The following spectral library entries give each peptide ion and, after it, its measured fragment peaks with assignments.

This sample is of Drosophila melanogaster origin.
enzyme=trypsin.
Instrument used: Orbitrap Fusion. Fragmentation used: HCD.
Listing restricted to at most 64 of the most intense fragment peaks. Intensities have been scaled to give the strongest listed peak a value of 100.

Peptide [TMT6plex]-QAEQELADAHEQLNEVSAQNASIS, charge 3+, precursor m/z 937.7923
110.071:32 H immonium
138.055:9
158.092:12
159.091:17
173.128:11
175.119:89
176.159:13
226.082:10
230.170:100 intact tag
255.108:14
273.107:16
287.191:10
303.222:20
316.217:12
331.217:33
344.213:77
429.302:26
457.297:42
516.220:11
533.247:10
558.311:14 b3
585.355:47
602.382:10
661.832:14 b10++
685.419:14
713.413:55
726.352:26 b11++
726.854:27 b11++ isotope
790.381:42 b12++
790.883:46 b12++ isotope
812.483:30
815.411:23 b5
846.923:21 b13++
847.425:26 b13++ isotope
869.502:10
903.945:16 b14++
904.446:28 b14++ isotope
915.983:39
928.497:12 b6
928.990:25
929.487:41
968.464:25 b15++
968.967:48 b15++ isotope
1006.494:11
1018.501:10
1027.574:18
1053.014:11 b17-NH3++
1063.516:59
1102.004:11
1114.559:33 b8
1162.583:33
1185.596:25 b9
1290.643:30
1401.675:15
1418.701:39
1531.787:25
1543.760:9
1544.761:57
1645.820:25
1699.837:11
1700.863:12
1716.857:61
1719.867:32
1720.867:40
Probability: 0.99

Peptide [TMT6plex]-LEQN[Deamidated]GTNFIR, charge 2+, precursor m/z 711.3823
112.087:5 R-NH3 immonium
115.087:4
116.071:6
120.081:40 F immonium
136.075:7
156.113:6
158.092:11 y1-NH3
175.119:63 y1
176.159:5
186.152:5
188.159:9
216.097:4 int TN
227.957:3
230.170:79 intact tag
233.164:6
234.123:4 int NF-CO
262.118:5 int NF
271.176:8 y2-NH3
273.118:3 int GTN
288.203:6 y2
315.259:20 a1
343.254:24 b1
376.275:5
392.192:3
418.243:5 y3-NH3
420.187:5 int GTNF
435.271:7 y3
444.301:9 a2
472.296:27 b2
532.287:8 y4-NH3
549.313:6 y4
572.360:4 a3
600.355:15 b3
618.365:6
643.399:5
663.355:4
689.370:6 y6-H2O
690.358:4 y6-NH3
702.372:5 precursor-H2O++
707.382:100 y6
715.381:38 b4
733.361:4
772.403:12 b5
776.404:6
804.400:5 y7-H2O
805.382:4 y7-NH3
822.410:12 y7
845.455:6 a6
855.440:9 b6-H2O
872.467:5
873.450:16 b6
933.439:3 y8-NH3
950.467:17 y8
959.497:8 a7
969.480:4 b7-H2O
987.493:37 b7
1079.508:19 y9
1106.565:11 a8
1134.561:13 b8
1192.591:13
1246.603:12
1249.615:7
1263.629:38
1266.640:22
Probability: 0.99